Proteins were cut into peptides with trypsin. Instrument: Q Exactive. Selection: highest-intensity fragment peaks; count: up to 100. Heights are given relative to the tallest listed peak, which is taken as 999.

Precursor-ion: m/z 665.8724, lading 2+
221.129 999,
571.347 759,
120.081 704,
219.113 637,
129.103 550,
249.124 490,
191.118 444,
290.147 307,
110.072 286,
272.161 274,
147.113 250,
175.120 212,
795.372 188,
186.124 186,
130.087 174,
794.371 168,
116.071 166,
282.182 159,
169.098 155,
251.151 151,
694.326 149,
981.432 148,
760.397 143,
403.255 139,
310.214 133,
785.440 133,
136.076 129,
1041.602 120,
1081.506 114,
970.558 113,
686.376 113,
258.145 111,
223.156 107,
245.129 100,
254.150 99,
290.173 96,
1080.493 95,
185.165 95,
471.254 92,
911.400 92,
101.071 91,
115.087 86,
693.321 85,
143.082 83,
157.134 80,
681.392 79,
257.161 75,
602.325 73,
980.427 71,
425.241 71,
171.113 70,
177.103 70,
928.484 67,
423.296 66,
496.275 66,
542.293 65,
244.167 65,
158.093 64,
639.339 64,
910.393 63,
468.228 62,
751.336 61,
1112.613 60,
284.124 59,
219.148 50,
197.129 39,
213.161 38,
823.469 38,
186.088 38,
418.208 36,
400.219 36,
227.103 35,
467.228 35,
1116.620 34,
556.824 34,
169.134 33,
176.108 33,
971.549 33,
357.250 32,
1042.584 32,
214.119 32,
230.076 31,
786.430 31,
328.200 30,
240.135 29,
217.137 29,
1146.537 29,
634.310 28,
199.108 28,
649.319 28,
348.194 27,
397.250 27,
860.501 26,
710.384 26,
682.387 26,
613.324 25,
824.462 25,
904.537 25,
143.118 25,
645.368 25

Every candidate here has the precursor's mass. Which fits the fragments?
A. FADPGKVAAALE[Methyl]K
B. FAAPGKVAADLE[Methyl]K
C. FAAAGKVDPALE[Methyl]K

Answer: C

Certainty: 90%
Peaks accounted for:
120.081 → Imm-F
129.103 → y1-H2O
130.087 → y1-NH3
147.113 → y1
191.118 → a2
214.119 → internal AAA
219.113 → b2
257.161 → internal AGK
272.161 → y2-H2O
282.182 → internal PAL
284.124 → internal DPA
290.147 → b3
290.173 → y2
328.200 → internal AAGK
400.219 → internal GKVD
403.255 → y3
418.208 → b5
425.241 → internal PALE[Methyl]
556.824 → y11++
571.347 → y5
645.368 → b7
686.376 → y6
760.397 → b8
785.440 → y7
928.484 → b10
970.558 → y9
1041.602 → y10
1112.613 → y11